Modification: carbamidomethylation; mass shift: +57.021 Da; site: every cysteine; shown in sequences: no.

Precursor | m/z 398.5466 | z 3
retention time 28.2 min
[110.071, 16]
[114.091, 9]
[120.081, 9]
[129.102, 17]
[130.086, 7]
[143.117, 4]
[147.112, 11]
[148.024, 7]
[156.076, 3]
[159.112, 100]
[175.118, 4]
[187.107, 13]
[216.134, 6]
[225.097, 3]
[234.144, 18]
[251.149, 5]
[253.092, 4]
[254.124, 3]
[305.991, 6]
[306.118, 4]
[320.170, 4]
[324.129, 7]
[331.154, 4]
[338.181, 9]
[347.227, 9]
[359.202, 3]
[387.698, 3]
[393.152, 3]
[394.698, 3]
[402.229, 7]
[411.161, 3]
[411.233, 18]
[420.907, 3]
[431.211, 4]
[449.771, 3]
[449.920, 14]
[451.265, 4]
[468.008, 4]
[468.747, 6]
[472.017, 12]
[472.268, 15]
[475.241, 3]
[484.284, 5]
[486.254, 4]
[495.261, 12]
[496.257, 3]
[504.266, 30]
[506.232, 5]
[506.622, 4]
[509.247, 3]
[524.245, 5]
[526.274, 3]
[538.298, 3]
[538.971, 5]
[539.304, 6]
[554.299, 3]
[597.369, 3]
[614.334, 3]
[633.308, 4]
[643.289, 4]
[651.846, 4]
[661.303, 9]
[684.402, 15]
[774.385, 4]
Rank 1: SVADHSLHLSK 0.99
PTMs: none | Molecular formula: C51H84N16O17 | Calculated monoisotopic mass: 1192.6200 Da | Precursor mass error: -1.7 ppm | Intensity explained: 63% | Cleavages seen: 9 of 10 | Protein's organism: Homo sapiens | Observed mass: 1192.618 Da
Peak labels: 110.071 (Imm-H); 129.102 (y1-H2O); 130.086 (y1-NH3); 147.112 (y1); 159.112 (a2); 187.107 (b2); 216.134 (y2-H2O); 225.097 (internal HS); 234.144 (y2); 251.149 (internal LH); 253.092 (internal DH); 320.170 (internal HSL-H2O); 324.129 (internal ADH); 338.181 (internal HSL); 347.227 (y3); 402.229 (y7-H2O^2); 411.161 (internal ADHS); 411.233 (y7^2); 451.265 (internal SLHL); 468.747 (y8^2); 475.241 (internal HSLH); 484.284 (y4); 495.261 (y9-H2O^2); 504.266 (y9^2); 597.369 (y5); 684.402 (y6)

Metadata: The sample material stems from Homo sapiens. Frag. method: HCD.